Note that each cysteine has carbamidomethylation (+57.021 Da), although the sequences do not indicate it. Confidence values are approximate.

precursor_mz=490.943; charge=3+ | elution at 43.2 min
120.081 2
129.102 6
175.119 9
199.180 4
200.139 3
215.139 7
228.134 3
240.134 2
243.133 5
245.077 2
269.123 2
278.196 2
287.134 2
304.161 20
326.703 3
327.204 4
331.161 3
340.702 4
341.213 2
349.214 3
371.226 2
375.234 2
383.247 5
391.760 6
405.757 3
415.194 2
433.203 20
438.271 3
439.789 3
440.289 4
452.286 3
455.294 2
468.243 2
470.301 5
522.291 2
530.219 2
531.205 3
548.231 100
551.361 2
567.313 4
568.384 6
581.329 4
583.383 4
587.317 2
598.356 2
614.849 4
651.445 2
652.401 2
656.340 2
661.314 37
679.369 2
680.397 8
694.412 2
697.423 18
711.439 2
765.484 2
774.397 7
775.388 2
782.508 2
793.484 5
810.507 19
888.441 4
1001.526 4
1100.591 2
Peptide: NKKVINLIDEER - 90%
Calculated mass: 1469.8202 Da
Neutral mass: 1469.807 Da
Identified fragments: 175.119 = y1+, 200.139 = int IN-CO, 228.134 = int IN, 245.077 = int DE, 287.134 = y2-NH3+, 304.161 = y2+, 327.204 = int VIN, 331.161 = y5++, 415.194 = y3-H2O+, 433.203 = y3+, 440.289 = int VINL, 455.294 = int KVIN, 530.219 = y4-H2O+, 531.205 = y4-NH3+, 548.231 = y4+, 614.849 = y10++, 661.314 = y5+, 774.397 = y6+, 793.484 = b7-NH3+, 888.441 = y7+, 1001.526 = y8+, 1100.591 = y9+

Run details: organism=Homo sapiens. The technique used to fragment the peptides was HCD.